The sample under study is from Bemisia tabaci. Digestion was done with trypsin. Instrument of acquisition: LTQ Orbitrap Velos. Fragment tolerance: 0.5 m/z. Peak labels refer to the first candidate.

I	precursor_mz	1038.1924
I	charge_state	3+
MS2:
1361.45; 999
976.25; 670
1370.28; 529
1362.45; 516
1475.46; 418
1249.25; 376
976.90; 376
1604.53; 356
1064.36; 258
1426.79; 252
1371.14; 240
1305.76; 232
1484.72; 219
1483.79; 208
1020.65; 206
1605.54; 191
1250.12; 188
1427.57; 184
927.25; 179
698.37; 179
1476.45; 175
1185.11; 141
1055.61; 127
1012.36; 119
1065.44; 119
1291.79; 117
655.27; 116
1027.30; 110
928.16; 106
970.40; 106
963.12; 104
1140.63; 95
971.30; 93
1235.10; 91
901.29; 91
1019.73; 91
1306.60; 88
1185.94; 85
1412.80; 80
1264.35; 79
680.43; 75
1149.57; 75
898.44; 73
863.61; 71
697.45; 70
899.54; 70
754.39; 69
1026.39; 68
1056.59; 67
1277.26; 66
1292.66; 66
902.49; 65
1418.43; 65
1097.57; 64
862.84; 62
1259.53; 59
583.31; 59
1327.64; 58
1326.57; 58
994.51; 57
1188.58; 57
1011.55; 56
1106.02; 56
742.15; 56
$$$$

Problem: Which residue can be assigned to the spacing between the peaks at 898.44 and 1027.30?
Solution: A residue mass of 129.04, that of glutamate (E), matches the observed gap of 128.86.

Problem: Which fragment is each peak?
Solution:
742.15: b13^2
898.44: b8
963.12: b17^2
976.25: y27^3
1027.30: b9
1055.61: b20^2
1106.02: b21^2
1140.63: b10
1149.57: b22^2
1185.11: b23^2
1188.58: y12
1249.25: b24^2
1259.53: y13
1305.76: b25^2
1326.57: b12
1327.64: b12 M+1
1361.45: b26-H2O^2
1370.28: b26^2
1426.79: b27^2
1483.79: b28^2

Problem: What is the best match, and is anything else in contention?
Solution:
* ADLARELEELGERLEEAGGATSAQIELNK, probability 0.99

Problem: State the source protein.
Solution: Myosin heavy chain, muscle (BEMITA_LOCUS1370, A0A9P0A0Z4), residues 1139 to 1167.

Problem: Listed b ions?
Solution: b8, b9, b10, b12, b13, b17, b20, b21, b22, b23, b24, b25, b26, b27 and b28.